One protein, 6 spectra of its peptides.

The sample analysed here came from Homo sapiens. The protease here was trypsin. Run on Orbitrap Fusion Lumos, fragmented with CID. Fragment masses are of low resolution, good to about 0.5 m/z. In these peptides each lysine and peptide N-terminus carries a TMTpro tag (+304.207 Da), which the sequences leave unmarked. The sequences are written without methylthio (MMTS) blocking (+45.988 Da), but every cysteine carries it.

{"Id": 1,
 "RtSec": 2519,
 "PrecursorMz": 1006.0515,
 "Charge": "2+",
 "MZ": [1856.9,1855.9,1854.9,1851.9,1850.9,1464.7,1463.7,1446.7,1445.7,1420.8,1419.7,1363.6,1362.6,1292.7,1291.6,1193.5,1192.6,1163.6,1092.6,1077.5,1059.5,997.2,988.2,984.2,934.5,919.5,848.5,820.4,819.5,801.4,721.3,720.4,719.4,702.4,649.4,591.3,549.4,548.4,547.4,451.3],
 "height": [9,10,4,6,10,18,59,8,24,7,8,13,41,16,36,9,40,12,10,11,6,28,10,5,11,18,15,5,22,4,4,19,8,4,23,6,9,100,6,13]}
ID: SAQQEASADVATPK
Confidence: firm, 99%
Assignments:
* 451.3 = y1
* 548.4 = y2
* 649.4 = y3
* 720.4 = y4
* 819.5 = y5
* 934.5 = y6
* 1092.6 = y8
* 1163.6 = y9
* 1292.7 = y10
* 591.3 = b3
* 719.4 = b4
* 848.5 = b5
* 919.5 = b6
* 1077.5 = b8
* 1192.6 = b9
* 1291.6 = b10
* 1362.6 = b11
* 1463.7 = b12
* 1059.5 = b8-H2O
* 1445.7 = b12-H2O
* 997.2 = p-H2O(2+)
* 549.4 = y2 isotope
* 721.3 = y4 isotope
* 1193.5 = b9 isotope
* 1363.6 = b11 isotope
* 1464.7 = b12 isotope

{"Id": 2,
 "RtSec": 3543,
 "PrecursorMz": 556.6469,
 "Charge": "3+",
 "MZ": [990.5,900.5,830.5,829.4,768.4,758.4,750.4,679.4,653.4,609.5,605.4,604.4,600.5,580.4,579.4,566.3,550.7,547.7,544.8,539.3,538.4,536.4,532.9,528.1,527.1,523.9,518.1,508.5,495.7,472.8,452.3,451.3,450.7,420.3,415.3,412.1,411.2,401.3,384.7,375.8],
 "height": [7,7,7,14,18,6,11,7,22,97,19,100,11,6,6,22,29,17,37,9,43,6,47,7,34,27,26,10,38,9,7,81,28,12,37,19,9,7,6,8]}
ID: WIPGAADDSK
Confidence: firm, 99%
Assignments:
* 451.3 = y1
* 538.4 = y2
* 653.4 = y3
* 768.4 = y4
* 384.7 = y4(2+)
* 420.3 = y5(2+)
* 532.9 = y8(2+)
* 604.4 = b2
* 758.4 = b4
* 829.4 = b5
* 415.3 = b5(2+)
* 900.5 = b6
* 450.7 = b6(2+)
* 508.5 = b7(2+)
* 609.5 = b9(2+)
* 750.4 = y4-H2O
* 411.2 = y5-H2O(2+)
* 523.9 = y8-H2O(2+)
* 580.4 = y9-H2O(2+)
* 600.5 = b9-H2O(2+)
* 550.7 = p-H2O(3+)
* 452.3 = y1 isotope
* 539.3 = y2 isotope
* 605.4 = b2 isotope
* 830.5 = b5 isotope

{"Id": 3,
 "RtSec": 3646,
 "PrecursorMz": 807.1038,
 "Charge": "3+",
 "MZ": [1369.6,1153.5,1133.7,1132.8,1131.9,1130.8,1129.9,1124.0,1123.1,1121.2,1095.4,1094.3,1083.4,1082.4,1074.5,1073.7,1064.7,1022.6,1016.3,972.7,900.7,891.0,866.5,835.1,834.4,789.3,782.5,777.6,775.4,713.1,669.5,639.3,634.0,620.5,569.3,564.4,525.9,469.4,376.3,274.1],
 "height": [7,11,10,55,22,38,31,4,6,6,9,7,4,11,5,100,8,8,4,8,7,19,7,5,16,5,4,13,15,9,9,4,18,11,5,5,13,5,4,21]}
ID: AKEISEASENIYSDVR
Confidence: firm, 99%
Assignments:
* 274.1 = y2
* 639.3 = y5
* 866.5 = y7
* 1082.4 = y9
* 1153.5 = y10
* 1369.6 = y12
* 376.3 = b1
* 469.4 = b3(2+)
* 525.9 = b4(2+)
* 569.3 = b5(2+)
* 634.0 = b6(2+)
* 669.5 = b7(2+)
* 713.1 = b8(2+)
* 777.6 = b9(2+)
* 834.4 = b10(2+)
* 891.0 = b11(2+)
* 972.7 = b12(2+)
* 1016.3 = b13(2+)
* 1073.7 = b14(2+)
* 1123.1 = b15(2+)
* 1064.7 = b14-H2O(2+)
* 1083.4 = y9 isotope

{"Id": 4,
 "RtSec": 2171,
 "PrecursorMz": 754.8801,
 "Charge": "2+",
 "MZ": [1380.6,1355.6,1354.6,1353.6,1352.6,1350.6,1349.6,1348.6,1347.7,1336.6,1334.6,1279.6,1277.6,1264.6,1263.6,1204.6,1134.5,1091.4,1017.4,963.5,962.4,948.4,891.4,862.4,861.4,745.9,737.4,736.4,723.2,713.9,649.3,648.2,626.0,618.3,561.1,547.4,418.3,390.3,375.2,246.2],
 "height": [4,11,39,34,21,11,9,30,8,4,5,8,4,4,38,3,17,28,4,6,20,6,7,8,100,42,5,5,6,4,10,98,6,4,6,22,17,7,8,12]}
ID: LEAQDSGEEAR
Confidence: firm, 99%
Assignments:
* 246.2 = y2
* 375.2 = y3
* 648.2 = y6
* 891.4 = y8
* 962.4 = y9
* 1091.4 = y10
* 418.3 = b1
* 547.4 = b2
* 618.3 = b3
* 861.4 = b5
* 948.4 = b6
* 1134.5 = b8
* 1263.6 = b9
* 1334.6 = b10
* 390.3 = a1
* 745.9 = p-H2O(2+)
* 649.3 = y6 isotope
* 862.4 = b5 isotope
* 963.5 = y9 isotope
* 1264.6 = b9 isotope

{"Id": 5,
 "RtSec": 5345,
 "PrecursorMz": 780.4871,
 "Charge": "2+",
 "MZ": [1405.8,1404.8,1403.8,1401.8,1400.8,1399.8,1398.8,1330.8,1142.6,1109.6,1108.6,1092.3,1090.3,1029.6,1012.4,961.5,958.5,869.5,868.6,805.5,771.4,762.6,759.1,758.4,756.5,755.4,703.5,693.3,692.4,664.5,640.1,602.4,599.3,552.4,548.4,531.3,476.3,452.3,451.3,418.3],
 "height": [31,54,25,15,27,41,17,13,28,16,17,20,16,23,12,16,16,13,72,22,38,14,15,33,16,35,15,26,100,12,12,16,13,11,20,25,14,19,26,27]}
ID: LLATASFTK
Confidence: firm, 99%
Assignments:
* 451.3 = y1
* 552.4 = y2
* 958.5 = y6
* 1029.6 = y7
* 1142.6 = y8
* 418.3 = b1
* 531.3 = b2
* 602.4 = b3
* 703.5 = b4
* 1109.6 = b8
* 771.4 = p-H2O(2+)

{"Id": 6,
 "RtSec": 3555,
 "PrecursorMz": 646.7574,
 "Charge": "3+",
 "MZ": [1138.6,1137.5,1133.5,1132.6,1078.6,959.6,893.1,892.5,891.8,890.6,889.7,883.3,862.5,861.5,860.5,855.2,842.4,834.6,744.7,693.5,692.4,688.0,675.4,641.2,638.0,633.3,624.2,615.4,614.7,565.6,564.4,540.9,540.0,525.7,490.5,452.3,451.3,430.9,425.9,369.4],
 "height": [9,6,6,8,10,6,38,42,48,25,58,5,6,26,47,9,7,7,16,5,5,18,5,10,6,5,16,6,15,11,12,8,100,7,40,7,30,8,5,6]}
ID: KIEVPAQLK
Confidence: firm, 99%
Assignments:
* 451.3 = y1
* 564.4 = y2
* 692.4 = y3
* 860.5 = y5
* 430.9 = y5(2+)
* 959.6 = y6
* 369.4 = b1(2+)
* 425.9 = b2(2+)
* 490.5 = b3(2+)
* 1078.6 = b4
* 540.0 = b4(2+)
* 624.2 = b6(2+)
* 688.0 = b7(2+)
* 744.7 = b8(2+)
* 675.4 = y3-NH3
* 614.7 = b6-H2O(2+)
* 452.3 = y1 isotope
* 861.5 = y5 isotope

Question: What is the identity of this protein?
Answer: Protein ELYS (AHCTF1, Q8WYP5).